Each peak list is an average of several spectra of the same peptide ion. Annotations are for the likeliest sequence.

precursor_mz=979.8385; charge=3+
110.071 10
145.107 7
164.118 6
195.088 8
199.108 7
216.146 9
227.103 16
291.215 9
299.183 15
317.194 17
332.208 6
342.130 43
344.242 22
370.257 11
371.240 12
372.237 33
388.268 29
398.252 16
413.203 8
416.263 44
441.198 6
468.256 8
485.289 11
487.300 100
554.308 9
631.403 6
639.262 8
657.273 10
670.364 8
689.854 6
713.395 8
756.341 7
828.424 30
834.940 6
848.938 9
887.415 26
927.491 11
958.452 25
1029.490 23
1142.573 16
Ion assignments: {"H immonium": 110.071, "intact tag": 145.107, "internal GH": 195.088, "internal PE-CO": 199.108, "b1": 216.146, "internal PE": 227.103, "b2-H2O": 299.183, "b2": 317.194, "internal PED": 342.130, "y3": 371.240, "a3": 388.268, "b3-H2O": 398.252, "b3": 416.263, "internal PEDV": 441.198, "y4-NH3": 468.256, "b4": 487.300, "internal PEDVSE": 657.273, "y6": 670.364, "y13(2+)": 689.854, "b6": 713.395, "b7": 828.424, "b15(2+)": 848.938, "y8": 887.415, "b8": 927.491, "y9": 958.452, "y10": 1029.490, "y11": 1142.573}
Possible identities:
  [iTRAQ4plex]-ATVAPEDVSEVIFGHVLAAGC[Carbamidomethyl]GQNPVR, probability 0.99
Modifications: an iTRAQ 4-plex tag on the N-terminus and carbamidomethylation on C21 | Chemical formula: C125[13C]3H205N36[15N]O40S | Calculated monoisotopic mass: 2936.4936 Da | Cleavages seen: 15 of 26 | Residues the ladder does not order: P5-E6, S9-G14, G20-C21, G22-N24, P25-R27

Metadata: The sample derives from Plasmodium falciparum. Tandem mass spectra were obtained by HCD.